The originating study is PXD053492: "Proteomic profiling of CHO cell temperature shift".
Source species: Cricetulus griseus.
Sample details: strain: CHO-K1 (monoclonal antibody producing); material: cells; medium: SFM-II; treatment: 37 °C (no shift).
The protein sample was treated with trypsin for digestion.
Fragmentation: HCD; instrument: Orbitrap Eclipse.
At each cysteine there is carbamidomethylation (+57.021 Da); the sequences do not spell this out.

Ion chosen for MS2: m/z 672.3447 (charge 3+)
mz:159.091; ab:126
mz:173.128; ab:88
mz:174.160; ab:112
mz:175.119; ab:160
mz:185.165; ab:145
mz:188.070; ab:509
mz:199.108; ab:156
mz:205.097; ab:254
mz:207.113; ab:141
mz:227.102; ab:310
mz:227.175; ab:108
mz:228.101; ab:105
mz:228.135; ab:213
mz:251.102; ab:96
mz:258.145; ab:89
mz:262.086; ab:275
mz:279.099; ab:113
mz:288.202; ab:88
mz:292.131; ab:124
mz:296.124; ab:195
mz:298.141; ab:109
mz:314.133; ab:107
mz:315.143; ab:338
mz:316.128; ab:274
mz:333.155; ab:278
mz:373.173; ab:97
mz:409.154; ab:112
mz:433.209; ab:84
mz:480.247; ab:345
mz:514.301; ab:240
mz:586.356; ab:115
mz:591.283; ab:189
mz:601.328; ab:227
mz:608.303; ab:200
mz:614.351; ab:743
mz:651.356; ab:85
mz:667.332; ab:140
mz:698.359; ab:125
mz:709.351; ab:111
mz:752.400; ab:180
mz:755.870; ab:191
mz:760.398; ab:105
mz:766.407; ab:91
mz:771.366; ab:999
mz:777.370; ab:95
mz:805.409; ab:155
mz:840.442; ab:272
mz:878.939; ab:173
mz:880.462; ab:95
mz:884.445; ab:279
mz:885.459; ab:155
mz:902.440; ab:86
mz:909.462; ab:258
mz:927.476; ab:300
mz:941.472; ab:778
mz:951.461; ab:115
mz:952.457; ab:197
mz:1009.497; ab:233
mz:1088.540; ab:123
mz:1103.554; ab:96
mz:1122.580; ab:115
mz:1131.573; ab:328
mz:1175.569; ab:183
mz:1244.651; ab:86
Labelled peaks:
internal-PE-28 199.108
internal-FG 205.097
internal-PE 227.102
y2-18 258.145
internal-YQ 292.131
internal-PES-18 296.124
internal-PES 314.133
internal-QGF 333.155
internal-LDSG 373.173
y4 480.247
a6 586.356
y5-17 591.283
y5 608.303
b6 614.351
y6 771.366
b8 840.442
y7 884.445
b9-18 909.462
b9 927.476
y8 941.472
y9 1088.540
b11 1131.573
y10 1175.569
b12 1244.651
Suggested sequence: KLDSGLPESFGIYQGFEK [90%]
Modifications: none
Elemental formula: C93H139N21O29
Monoisotopic mass: 2014.0048 Da
Intensity explained: 52%
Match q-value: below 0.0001
Measured neutral mass: 2014.012 Da
Residues whose order the peaks leave open: K1-L6, P7-E8, G15-K18
Apparently also in the isolation window: TCFVDCLIEQTHPEIR [z=3] - y1 175.119, b2 262.086, y2 288.202, b3 409.154, y4 514.301, y5 651.356, y6 752.400, y7 880.462